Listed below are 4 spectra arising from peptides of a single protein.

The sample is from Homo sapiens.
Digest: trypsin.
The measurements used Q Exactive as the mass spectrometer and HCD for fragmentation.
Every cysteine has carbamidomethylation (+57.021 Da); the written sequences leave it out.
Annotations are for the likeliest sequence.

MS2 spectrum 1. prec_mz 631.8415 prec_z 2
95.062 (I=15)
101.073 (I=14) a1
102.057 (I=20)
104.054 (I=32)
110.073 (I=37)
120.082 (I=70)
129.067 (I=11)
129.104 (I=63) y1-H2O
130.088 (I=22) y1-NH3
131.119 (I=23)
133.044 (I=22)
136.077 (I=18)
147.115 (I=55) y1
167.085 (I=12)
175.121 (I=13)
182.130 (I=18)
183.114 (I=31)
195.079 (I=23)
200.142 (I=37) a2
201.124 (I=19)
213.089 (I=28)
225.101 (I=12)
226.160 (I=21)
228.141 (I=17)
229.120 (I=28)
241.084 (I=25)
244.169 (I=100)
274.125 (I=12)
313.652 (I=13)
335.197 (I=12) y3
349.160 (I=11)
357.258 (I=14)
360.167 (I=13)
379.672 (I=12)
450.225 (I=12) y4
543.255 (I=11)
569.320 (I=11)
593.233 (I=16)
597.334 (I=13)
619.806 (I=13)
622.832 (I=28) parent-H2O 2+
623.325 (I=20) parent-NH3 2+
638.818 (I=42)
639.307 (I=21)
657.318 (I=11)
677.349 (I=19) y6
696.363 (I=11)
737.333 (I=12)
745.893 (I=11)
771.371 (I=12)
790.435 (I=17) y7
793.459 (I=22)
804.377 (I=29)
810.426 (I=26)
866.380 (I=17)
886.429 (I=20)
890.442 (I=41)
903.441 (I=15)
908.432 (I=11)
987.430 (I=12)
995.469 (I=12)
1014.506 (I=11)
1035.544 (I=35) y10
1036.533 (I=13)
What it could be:
* QVSSALNLDTSK (prob. 99%)

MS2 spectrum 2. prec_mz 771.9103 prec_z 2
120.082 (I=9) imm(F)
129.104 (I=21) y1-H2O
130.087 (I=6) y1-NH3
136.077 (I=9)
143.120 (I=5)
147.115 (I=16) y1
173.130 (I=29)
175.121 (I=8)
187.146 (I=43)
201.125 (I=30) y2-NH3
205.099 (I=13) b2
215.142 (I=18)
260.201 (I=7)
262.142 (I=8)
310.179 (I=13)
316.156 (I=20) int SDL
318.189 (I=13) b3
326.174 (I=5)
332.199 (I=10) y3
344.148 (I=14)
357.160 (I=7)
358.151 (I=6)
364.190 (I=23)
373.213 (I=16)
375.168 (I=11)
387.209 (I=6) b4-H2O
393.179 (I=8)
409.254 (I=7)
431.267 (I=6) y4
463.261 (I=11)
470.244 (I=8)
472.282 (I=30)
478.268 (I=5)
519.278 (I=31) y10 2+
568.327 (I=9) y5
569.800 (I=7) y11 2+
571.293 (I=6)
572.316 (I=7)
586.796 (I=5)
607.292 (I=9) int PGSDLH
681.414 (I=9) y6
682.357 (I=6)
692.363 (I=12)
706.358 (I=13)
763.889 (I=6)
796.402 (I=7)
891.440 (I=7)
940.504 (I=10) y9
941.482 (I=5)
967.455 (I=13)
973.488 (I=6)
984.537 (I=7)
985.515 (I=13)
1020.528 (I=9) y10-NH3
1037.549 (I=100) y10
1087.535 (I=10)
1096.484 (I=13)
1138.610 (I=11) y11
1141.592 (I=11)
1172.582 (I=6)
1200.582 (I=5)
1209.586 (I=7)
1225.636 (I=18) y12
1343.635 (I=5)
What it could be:
* FGISTPGSDLHVNAK (prob. 99%)

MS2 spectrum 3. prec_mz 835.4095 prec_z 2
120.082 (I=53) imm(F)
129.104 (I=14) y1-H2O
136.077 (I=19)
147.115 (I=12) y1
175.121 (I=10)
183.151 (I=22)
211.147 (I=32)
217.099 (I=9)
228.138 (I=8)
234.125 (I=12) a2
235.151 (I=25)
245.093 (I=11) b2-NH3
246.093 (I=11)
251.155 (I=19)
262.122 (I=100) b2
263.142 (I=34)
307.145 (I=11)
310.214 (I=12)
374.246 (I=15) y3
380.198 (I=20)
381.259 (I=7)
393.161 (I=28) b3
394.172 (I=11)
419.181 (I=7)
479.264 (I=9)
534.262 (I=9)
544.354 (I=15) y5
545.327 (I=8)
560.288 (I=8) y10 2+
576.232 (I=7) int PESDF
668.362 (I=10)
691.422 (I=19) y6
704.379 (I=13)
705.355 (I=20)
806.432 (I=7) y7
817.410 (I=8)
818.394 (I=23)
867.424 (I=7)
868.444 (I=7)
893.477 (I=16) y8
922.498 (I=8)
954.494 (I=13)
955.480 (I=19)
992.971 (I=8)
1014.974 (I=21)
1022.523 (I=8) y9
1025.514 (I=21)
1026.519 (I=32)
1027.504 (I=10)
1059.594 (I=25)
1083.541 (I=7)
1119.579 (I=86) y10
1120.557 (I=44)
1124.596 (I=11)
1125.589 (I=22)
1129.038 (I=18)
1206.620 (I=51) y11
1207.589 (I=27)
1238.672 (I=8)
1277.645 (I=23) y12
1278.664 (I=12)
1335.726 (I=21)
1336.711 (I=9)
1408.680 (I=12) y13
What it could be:
* FNMASPESDFGINLK (prob. 99%)

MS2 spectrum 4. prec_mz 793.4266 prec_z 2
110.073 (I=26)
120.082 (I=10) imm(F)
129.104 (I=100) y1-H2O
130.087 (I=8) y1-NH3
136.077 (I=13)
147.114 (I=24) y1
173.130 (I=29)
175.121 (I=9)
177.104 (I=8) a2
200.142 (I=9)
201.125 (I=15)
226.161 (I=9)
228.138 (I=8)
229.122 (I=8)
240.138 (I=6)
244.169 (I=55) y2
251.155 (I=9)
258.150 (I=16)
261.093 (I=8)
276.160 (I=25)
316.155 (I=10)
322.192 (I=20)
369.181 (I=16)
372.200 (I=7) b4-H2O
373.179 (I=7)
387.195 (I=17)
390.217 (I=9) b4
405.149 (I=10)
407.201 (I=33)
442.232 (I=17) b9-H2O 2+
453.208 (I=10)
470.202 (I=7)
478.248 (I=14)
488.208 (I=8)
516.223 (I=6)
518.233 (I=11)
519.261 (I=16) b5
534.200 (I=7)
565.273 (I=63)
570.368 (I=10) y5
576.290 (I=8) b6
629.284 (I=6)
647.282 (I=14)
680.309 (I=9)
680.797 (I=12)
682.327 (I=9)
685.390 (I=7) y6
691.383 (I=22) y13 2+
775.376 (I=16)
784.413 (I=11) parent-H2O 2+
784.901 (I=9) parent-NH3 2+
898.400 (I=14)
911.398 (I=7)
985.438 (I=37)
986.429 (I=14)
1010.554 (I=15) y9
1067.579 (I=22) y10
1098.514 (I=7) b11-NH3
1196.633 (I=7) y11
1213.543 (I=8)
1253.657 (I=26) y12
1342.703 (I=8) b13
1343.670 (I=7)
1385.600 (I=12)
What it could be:
* GFKGEGPEVDVNLPK (prob. 99%)

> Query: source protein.
Neuroblast differentiation-associated protein AHNAK (AHNAK, Q09666).